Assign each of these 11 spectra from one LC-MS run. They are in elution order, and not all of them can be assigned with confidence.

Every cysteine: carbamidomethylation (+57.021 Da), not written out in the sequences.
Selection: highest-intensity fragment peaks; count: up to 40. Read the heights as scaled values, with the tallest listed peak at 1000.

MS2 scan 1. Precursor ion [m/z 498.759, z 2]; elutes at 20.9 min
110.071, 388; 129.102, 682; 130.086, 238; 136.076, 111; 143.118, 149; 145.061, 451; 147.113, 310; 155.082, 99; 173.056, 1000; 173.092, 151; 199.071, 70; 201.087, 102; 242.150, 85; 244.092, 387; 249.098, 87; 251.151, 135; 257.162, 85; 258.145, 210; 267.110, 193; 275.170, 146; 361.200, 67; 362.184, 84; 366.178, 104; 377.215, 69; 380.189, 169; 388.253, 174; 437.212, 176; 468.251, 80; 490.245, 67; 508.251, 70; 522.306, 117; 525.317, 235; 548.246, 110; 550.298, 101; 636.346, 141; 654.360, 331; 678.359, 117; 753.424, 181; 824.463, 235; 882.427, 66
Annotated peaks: 110.071: imm(H), 129.102: y1-H2O, 130.086: y1-NH3, 145.061: a1, 147.113: y1, 173.056: b1, 242.150: int. LQ, 244.092: b2, 249.098: int. EH-H2O, 251.151: int. HL, 257.162: y2-H2O, 258.145: y2-NH3, 267.110: int. EH, 275.170: y2, 362.184: int. EHL-H2O, 366.178: int. VEH, 377.215: y6 2+, 380.189: int. EHL, 388.253: y3, 437.212: int. AVEH, 490.245: parent-NH3 2+, 508.251: int. EHLQ, 525.317: y4, 636.346: y5-H2O, 654.360: y5, 753.424: y6, 824.463: y7
First choice: [+43.0058]-EAVEHLQK - 0.90
Modifications: carbamylation on the N-terminus | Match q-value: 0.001

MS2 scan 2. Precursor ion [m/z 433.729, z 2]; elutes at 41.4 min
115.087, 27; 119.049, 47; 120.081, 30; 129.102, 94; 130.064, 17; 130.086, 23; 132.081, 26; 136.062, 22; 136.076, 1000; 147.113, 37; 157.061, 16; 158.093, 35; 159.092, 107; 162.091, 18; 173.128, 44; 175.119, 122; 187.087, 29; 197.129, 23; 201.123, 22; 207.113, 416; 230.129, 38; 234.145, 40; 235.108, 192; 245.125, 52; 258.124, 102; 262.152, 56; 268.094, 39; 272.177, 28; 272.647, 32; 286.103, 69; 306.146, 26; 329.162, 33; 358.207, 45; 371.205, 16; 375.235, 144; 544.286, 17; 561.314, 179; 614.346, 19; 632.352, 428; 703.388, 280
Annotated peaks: 136.076: imm(Y), 158.093: y1-NH3, 159.092: imm(W), 173.128: int. LS-CO, 175.119: y1, 201.123: int. LS, 207.113: a2, 230.129: int. AW-CO, 235.108: b2, 245.125: y2-NH3, 258.124: int. AW, 262.152: y2, 272.647: y4-NH3 2+, 306.146: b3, 329.162: int. AAW, 358.207: y3-NH3, 371.205: int. AWL, 375.235: y3, 544.286: y4-NH3, 561.314: y4, 614.346: y5-H2O, 632.352: y5, 703.388: y6
First choice: YAAWLSR - 0.99
Modifications: none | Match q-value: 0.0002 | Cleavage: one end was not made by the enzyme

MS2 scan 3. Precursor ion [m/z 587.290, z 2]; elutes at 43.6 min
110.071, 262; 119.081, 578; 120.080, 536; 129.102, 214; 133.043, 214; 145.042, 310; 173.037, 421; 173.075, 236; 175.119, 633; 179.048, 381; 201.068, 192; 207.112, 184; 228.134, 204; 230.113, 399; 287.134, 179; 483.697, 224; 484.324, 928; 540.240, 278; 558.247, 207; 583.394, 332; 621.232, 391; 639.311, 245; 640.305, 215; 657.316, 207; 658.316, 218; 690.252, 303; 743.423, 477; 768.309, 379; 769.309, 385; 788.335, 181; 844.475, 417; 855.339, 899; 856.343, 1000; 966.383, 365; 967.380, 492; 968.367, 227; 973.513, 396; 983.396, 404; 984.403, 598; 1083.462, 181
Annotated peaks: no ion series assigned
First choice: unidentified

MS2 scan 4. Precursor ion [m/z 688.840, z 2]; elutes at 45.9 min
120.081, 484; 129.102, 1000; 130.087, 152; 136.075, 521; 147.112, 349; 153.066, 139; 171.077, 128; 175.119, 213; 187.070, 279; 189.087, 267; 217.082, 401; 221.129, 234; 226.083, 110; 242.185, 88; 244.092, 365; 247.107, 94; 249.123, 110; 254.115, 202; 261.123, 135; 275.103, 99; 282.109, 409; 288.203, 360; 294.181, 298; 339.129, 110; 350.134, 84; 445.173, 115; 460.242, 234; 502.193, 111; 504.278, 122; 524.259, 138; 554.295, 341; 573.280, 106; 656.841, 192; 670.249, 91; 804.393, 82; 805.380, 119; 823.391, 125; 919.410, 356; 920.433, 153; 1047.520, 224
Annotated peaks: 120.081: imm(F), 129.102: y1-H2O, 130.087: y1-NH3, 136.075: imm(Y), 147.112: y1, 189.087: a2, 217.082: b2, 242.185: int. IK, 261.123: int. PY, 294.181: y2, 524.259: y8 2+, 554.295: y4, 573.280: b5, 804.393: y6, 805.380: b7-H2O, 919.410: y7, 920.433: b8, 1047.520: y8
First choice: SEIKDYSPYFK - 0.99
Modifications: none | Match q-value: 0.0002 | Cleavage: one end was not made by the enzyme

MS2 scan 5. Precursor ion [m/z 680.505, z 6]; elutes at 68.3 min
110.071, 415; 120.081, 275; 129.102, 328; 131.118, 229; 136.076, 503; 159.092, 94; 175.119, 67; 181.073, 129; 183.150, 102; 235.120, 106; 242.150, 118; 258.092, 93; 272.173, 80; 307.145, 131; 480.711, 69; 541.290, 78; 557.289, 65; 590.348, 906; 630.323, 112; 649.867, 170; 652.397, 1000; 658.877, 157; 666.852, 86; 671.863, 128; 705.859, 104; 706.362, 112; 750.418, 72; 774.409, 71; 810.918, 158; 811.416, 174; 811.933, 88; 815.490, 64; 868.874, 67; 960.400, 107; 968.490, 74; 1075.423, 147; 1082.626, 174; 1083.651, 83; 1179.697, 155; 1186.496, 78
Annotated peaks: 110.071: imm(H), 129.102: y1-H2O, 136.076: imm(Y), 242.150: b2, 307.145: y2, 480.711: y8 2+, 557.289: y4, 630.323: b6, 868.874: y14 2+, 960.400: y8, 1075.423: y9
First choice: LQGSMLKPSSLVVVHPLAKP[+15.9949]GADPCLYQN[+0.9840]GGCEHICK - 0.35 or LQGSM[+15.9949]LKPSSLVVVHPLAKPGADPCLYQN[+0.9840]GGCEHICK - 0.20

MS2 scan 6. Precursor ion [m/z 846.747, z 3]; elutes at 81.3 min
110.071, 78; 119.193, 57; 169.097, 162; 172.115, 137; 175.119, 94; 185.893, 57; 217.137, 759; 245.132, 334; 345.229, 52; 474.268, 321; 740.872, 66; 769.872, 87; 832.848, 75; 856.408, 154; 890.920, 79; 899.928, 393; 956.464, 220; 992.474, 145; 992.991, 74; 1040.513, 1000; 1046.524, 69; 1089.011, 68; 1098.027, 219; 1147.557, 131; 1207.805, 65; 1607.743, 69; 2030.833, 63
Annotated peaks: 169.097: int. PA, 175.119: y1, 217.137: a2, 245.132: b2, 345.229: y3, 474.268: y4, 740.872: y13 2+, 856.408: y16 2+, 890.920: y17-H2O 2+, 899.928: y17 2+, 956.464: y18 2+, 1040.513: y20 2+, 1089.011: b21-NH3 2+, 1098.027: y21 2+, 1147.557: y22 2+, 1607.743: y15-NH3
First choice: MIVDPAISSSGPAGSYRPYDEGLR - 0.90
Modifications: none | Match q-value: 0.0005 | Cleavage: one end was not made by the enzyme

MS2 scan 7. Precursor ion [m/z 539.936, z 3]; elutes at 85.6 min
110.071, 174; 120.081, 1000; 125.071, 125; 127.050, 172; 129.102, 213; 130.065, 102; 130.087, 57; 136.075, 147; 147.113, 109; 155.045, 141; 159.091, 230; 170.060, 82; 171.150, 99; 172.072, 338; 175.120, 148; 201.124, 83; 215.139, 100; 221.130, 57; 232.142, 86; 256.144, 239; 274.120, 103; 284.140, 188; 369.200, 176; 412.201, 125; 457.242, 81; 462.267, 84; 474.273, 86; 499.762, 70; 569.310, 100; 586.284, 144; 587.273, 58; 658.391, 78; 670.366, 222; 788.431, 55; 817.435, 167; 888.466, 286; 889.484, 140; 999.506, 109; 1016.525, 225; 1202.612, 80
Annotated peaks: 110.071: imm(H), 120.081: imm(F), 155.045: b2-NH3, 159.091: imm(W), 172.072: b2, 175.120: y1, 201.124: int. SI, 232.142: y2, 256.144: int. PW-CO, 284.140: int. PW, 369.200: y3, 412.201: int. PWQ, 499.762: y9-H2O 2+, 569.310: y5, 670.366: y6, 817.435: y7, 888.466: y8, 999.506: y9-NH3, 1016.525: y9, 1202.612: y10
First choice: GNFPWQAFTSIHGR - 0.99
Modifications: none | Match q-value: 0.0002 | Cleavage: one end was not made by the enzyme

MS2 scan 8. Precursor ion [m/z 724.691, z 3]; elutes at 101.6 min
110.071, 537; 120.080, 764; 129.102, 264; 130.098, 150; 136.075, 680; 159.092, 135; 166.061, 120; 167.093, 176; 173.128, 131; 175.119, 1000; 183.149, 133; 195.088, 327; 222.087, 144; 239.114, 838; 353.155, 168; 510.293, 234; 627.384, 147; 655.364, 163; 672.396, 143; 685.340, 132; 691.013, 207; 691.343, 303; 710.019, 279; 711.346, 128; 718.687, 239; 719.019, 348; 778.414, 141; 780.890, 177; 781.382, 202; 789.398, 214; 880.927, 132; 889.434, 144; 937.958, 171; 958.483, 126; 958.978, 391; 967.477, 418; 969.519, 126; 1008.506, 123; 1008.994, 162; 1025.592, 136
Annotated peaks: 110.071: imm(H), 120.080: imm(F), 136.075: imm(Y), 175.119: y1, 239.114: b2, 353.155: b3, 510.293: y8 2+, 655.364: y5-NH3, 672.396: y5, 718.687: parent-H2O 3+, 719.019: parent-NH3 3+, 780.890: y12-NH3 2+, 789.398: y12 2+, 958.483: y15-H2O 2+, 958.978: y15-NH3 2+, 967.477: y15 2+
First choice: THNLEPYFESFINNLRR with a sodium ion in place of a proton (+21.982 Da); the site is not settled - 0.40

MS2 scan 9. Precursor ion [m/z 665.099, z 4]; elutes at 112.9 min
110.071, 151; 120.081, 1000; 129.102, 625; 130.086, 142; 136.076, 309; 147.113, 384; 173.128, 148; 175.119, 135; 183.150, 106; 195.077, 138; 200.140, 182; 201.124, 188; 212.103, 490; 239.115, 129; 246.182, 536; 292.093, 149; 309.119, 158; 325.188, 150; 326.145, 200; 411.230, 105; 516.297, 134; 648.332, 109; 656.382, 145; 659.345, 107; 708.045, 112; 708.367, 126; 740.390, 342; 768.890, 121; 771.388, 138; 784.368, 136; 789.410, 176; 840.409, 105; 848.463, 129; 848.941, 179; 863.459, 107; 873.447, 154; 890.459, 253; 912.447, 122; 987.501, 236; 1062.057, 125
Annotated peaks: 129.102: y1-H2O, 130.086: y1-NH3, 147.113: y1, 195.077: b2-NH3, 212.103: b2, 246.182: y2, 309.119: b3-NH3, 325.188: int. PNL, 326.145: b3, 648.332: int. PNLPPE, 708.045: y19 3+, 740.390: y20 3+, 771.388: b14 2+, 789.410: y7, 848.463: y15 2+, 873.447: y8-NH3, 890.459: y8
First choice: NPNLPPETVDSLKNILTSNNIDVK + a sodium ion in place of a proton (+21.982 Da) (site open) - 0.40

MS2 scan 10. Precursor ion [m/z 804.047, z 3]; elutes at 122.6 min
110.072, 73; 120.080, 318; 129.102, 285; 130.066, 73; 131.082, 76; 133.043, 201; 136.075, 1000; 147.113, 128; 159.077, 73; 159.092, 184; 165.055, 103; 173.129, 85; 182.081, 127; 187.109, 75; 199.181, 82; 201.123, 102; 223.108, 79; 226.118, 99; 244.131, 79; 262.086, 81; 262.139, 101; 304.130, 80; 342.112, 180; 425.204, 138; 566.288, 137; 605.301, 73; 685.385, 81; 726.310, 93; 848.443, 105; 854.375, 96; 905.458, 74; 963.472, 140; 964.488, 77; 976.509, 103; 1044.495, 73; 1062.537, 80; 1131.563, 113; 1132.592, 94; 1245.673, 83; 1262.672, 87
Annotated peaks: 133.043: imm(C(cam)), 136.075: imm(Y), 182.081: y1, 342.112: y2, 566.288: b11-H2O 2+, 685.385: b7, 848.443: b8, 905.458: b17 2+, 963.472: b9, 1062.537: b10, 1131.563: b11-H2O, 1262.672: b12
First choice: STGKPTLYN[+0.9840]VSLIMSDTASTCY - 0.90
Modifications: deamidation on N9 | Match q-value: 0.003

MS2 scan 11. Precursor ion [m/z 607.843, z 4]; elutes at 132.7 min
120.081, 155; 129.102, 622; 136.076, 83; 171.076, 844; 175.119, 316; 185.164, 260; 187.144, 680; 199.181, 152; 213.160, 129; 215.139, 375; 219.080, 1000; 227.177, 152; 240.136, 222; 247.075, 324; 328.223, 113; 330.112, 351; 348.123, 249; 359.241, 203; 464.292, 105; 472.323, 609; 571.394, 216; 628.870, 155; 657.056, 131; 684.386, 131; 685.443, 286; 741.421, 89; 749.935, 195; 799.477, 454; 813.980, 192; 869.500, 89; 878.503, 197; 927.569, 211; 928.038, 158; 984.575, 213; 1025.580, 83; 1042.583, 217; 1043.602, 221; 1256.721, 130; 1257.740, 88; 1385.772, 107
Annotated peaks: 175.119: y1, 185.164: int. LV-CO, 187.144: int. TL-CO, 199.181: int. LL-CO, 213.160: int. LV, 215.139: int. TL, 219.080: a2, 227.177: int. LL, 247.075: b2, 328.223: int. TLL, 330.112: b3-H2O, 348.123: b3, 359.241: y3, 464.292: y8 2+, 472.323: y4, 571.394: y5, 628.870: y11 2+, 684.386: y12-H2O 2+, 685.443: y6, 741.421: y13-NH3 2+, 749.935: y13 2+, 799.477: y7, 813.980: y14 2+, 869.500: y15-H2O 2+, 878.503: y15 2+, 927.569: y8, 928.038: y16 2+, 984.575: y17 2+, 1025.580: b9-H2O, 1256.721: y11, 1385.772: y12
First choice: N[+0.9840]MTLLVEKLETLDKNNVLAIR - 0.95
Modifications: deamidation on N1 | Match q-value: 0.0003

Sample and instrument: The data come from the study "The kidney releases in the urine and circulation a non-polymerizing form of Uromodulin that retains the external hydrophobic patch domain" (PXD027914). In terms of species, the sample is from Homo sapiens. The sample: material: urine; method: Orbitrap Exploris 480, FAIMS 3 compensation voltages, 180 min gradient. Protease: trypsin. Method used for fragmentation: HCD.